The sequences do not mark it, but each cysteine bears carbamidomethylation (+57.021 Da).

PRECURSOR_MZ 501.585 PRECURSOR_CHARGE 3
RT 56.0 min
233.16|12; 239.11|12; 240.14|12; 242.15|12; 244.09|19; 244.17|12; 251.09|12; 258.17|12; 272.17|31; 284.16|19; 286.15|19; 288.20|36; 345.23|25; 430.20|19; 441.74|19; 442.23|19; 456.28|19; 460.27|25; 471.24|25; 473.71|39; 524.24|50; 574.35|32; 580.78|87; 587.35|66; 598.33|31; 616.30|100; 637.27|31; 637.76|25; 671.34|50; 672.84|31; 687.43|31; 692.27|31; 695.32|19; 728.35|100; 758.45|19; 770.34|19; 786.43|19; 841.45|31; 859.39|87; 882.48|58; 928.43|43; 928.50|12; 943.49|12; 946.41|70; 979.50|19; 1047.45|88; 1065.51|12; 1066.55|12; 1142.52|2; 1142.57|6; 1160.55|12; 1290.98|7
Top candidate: TGLALTSMGPHFDR (99%)
PTMs: none
Theoretical neutral mass: 1501.7347 Da
Bonds covered: 8 of 13
Neutral mass: 1501.733 Da
Residues the ladder does not order: T1-G2, G9-H11, F12-R14
Peak identities: 728.35: y6, 859.39: y7, 430.20: y7²⁺, 946.41: y8, 473.71: y8²⁺, 1047.45: y9, 524.24: y9²⁺, 1160.55: y10, 580.78: y10²⁺, 616.30: y11²⁺, 672.84: y12²⁺, 456.28: b5, 1066.55: b11, 1142.52: y10-H2O, 242.15: int. GLA

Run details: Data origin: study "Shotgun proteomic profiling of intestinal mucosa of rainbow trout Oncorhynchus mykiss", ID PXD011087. Biological source: Oncorhynchus mykiss. The sample: material: posterior intestinal mucosa; treatment: mock exposure (sterile tryptic soya broth); time: 3 days post exposure; extract: FASP tryptic digest. The proteins were cleaved with trypsin. Mass spectrometer used: TripleTOF 5600.